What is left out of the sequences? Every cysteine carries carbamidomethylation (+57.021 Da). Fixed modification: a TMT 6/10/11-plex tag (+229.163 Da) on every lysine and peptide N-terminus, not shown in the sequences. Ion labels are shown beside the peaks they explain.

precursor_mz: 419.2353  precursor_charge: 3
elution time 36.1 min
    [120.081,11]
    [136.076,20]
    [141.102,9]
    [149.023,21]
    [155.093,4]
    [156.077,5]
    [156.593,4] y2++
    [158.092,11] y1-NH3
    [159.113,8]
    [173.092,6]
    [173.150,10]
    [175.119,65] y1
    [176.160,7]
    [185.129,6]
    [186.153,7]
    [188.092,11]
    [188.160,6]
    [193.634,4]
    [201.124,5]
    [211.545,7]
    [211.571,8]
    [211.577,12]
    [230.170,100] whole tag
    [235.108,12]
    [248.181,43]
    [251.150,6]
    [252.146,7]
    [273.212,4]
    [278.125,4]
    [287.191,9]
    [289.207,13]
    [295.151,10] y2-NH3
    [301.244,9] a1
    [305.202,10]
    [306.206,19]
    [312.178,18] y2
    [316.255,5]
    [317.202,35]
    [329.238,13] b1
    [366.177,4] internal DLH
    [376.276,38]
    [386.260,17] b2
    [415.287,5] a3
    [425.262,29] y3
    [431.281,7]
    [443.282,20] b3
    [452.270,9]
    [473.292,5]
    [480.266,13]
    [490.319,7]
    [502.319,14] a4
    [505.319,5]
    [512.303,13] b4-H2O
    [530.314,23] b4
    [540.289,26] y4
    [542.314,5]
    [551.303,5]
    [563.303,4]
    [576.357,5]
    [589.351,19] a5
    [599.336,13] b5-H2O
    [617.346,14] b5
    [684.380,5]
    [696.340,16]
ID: VGGSSVDLHR
Chance of being right: 0.99
Modified residues: only the fixed ones
Calculated mass: 1254.6883 Da
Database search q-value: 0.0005
Observed mass: 1254.684 Da
Residues the ladder does not order: none

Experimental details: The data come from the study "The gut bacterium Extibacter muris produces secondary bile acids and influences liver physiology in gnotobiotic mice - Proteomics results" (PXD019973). The sample analysed here came from Mus musculus. Recorded for this sample: material: liver. Enzyme: trypsin. The mass spectrometer used for acquisition was Q Exactive HF.